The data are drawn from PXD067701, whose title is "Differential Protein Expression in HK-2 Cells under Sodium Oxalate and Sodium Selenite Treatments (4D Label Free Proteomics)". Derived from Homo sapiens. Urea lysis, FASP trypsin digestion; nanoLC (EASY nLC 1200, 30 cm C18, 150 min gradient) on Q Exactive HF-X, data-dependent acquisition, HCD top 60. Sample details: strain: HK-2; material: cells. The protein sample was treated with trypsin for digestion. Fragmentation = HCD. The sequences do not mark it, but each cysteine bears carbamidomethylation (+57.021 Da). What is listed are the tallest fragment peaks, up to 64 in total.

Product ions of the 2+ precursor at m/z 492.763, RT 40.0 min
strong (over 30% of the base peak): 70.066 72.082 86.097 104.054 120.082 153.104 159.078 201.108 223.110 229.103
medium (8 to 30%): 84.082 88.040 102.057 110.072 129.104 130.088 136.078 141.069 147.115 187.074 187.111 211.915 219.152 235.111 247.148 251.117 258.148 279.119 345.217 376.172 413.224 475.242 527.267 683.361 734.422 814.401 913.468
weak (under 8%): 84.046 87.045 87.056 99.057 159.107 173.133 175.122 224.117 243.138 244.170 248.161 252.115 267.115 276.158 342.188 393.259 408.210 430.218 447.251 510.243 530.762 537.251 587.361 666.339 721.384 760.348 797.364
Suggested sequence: SYFEIPTK
Posterior probability: 0.30
Lower-ranked matches: ADFYVLEK (prob. 0.10); anything else (prob. 0.60)
The evidence is split between these peptides.
Marked peaks, assuming the first:
| m/z | ion |
|---|---|
| 147.115 | y1 +K |
| 248.161 | y2 +T |
| 345.217 | y3 +P |
| 734.422 | y6 +FEI |
| 130.088 | y1-NH3 |
| 223.110 | a2 |
| 70.066 | imm(P) |
| 84.046 | imm(E-H2O) |
| 84.082 | imm(K-NH3) |
| 86.097 | imm(L/I) |
| 120.082 | imm(F) |
| 136.078 | imm(Y) |